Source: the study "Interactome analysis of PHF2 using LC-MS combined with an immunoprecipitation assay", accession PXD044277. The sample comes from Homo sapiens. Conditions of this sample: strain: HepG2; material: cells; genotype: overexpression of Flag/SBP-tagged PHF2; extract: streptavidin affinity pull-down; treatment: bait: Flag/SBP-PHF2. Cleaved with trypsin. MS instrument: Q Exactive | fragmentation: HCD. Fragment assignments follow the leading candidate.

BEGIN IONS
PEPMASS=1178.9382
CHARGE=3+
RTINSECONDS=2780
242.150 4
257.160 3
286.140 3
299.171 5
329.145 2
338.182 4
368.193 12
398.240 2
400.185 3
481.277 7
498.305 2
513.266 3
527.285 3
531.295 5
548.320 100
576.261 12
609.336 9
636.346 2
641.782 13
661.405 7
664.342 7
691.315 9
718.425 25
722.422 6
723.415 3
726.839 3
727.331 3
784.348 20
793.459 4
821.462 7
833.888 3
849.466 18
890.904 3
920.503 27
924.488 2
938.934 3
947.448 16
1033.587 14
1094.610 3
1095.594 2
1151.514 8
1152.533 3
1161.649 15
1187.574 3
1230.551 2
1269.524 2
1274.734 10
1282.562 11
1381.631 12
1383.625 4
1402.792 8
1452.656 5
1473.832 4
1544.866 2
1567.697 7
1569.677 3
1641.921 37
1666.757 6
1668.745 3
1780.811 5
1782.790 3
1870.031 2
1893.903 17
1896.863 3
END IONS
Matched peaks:
- 338.182: y2 +YR
- 548.320: y4 +PL
- 661.405: y5 +I
- 718.425: y6 +G
- 849.466: y7 +M
- 920.503: y8 +A
- 1033.587: y9 +I
- 1161.649: y10 +Q
- 1274.734: y11 +L
- 1402.792: y12 +Q
- 1473.832: y13 +A
- 1544.866: y14 +A
- 1641.921: y15 +P
- 821.462: y15(2+)
- 299.171: b2 +(+57.02)-LQ
- 398.240: b3 +V
- 527.285: b4 +E
- 664.342: b5 +H
- 1151.514: b9
- 576.261: b9(2+)
- 1282.562: b10 +M
- 641.782: b10(2+)
- 1381.631: b11 +V
- 691.315: b11(2+)
- 1452.656: b12 +A
- 726.839: b12(2+)
- 1567.697: b13 +D
- 784.348: b13(2+)
- 1666.757: b14 +V
- 833.888: b14(2+)
- 1780.811: b15 +N
- 890.904: b15(2+)
- 1893.903: b16 +L
- 947.448: b16(2+)
- 1187.574: b21(2+)
- 531.295: y4-NH3
- 938.934: b16-NH3(2+)
- 636.346: a5
- 242.150: int QL
- 286.140: int VAD
- 329.145: int DVN
- 368.193: int PAAQ
- 400.185: int ADVN
- 481.277: int PAAQL
- 609.336: int PAAQLQ
ID: (+57.02)-LQVEHPC(+57.02)TEMVADVNLPAAQLQIAMGIPLYR
P(correct): 15%
Not ruled out: LQVE(+57.02)HPC(+57.02)TEMVADVNLPAAQLQIAMGIPLYR 5%
Precursor neutral mass: 3533.793 Da